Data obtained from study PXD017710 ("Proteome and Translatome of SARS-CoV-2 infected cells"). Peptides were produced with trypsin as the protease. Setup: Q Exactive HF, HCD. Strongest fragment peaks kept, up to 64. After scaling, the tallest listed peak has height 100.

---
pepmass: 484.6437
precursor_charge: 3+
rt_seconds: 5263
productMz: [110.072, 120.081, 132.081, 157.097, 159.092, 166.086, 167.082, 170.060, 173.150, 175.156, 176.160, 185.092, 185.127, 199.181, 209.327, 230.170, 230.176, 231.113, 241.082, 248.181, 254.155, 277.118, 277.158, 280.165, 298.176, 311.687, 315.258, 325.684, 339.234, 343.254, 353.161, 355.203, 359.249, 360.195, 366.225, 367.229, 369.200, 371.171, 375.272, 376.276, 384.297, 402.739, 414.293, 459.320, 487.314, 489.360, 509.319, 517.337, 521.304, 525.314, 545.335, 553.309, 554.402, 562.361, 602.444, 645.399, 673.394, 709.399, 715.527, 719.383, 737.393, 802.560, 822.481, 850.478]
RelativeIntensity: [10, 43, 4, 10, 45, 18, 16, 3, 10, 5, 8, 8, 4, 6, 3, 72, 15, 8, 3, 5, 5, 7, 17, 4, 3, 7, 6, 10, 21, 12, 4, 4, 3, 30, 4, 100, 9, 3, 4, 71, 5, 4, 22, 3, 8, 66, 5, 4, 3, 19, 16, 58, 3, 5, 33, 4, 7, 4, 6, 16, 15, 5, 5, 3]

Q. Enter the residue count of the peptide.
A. Its length is 8 residues.

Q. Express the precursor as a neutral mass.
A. Multiplying (m/z − 1.00728) by 3 gives a neutral mass of 1450.909 Da.

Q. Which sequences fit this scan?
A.
#1 [TMT6plex]-HWPSILLK[TMT6plex]: 99%

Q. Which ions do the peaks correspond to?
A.
imm. H: 110.07
int. PS-CO: 157.10
imm. W: 159.09
int. PS-H2O: 167.08
int. PS: 185.09
cleaved tag: 230.17
b2(2+): 277.16
int. PSI-H2O: 280.17
int. PSI: 298.18
b3(2+): 325.68
a1: 339.23
int. WPS-H2O: 353.16
y1-NH3: 359.25
b4-H2O(2+): 360.20
b1: 367.23
b4(2+): 369.20
int. WPS: 371.17
y1: 376.28
y2: 489.36
a2: 525.31
b2: 553.31
y3: 602.44
a4: 709.40
y4: 715.53
b4-H2O: 719.38
b4: 737.39
y5: 802.56
a5: 822.48
b5: 850.48

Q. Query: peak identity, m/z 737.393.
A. At m/z 737.393 the ion is b4, which denotes the first 4 residues (HWPS), charge 1+.